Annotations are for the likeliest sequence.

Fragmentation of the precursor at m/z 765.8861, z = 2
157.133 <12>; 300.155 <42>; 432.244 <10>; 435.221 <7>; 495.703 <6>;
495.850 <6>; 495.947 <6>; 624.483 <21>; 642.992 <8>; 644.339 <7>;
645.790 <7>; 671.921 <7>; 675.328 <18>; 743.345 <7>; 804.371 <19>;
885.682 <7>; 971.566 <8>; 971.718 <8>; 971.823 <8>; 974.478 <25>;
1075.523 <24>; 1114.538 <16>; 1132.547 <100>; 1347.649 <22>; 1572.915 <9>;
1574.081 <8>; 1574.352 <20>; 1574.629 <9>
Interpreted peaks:
157.133: a2
300.155: b3
432.244: y4
675.328: y6
804.371: y7
974.478: y9
1075.523: y10
1114.538: y11-H2O
1132.547: y11
Rank 1: AIDVGTGIENEGEVK 99%
Modifications: none; Chemical formula: C64H107N17O26; Precursor error: +0.2 ppm; Matched intensity: 60%; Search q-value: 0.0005; Source protein: Importin beta-3 subunit (SS50377_15117, V6LKJ9); Taxon: Spironucleus salmonicida; Precursor neutral mass: 1529.758 Da; Order not fixed by the main ion series: A1-D3, G7-I8, N10-E11, G12-K15

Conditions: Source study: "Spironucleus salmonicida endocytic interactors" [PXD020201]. Biological source: Spironucleus salmonicida. Sample conditions: extract: native anti-HA co-immunoprecipitation eluate. Digestion protease: trypsin. Source instrument: Orbitrap Fusion Lumos.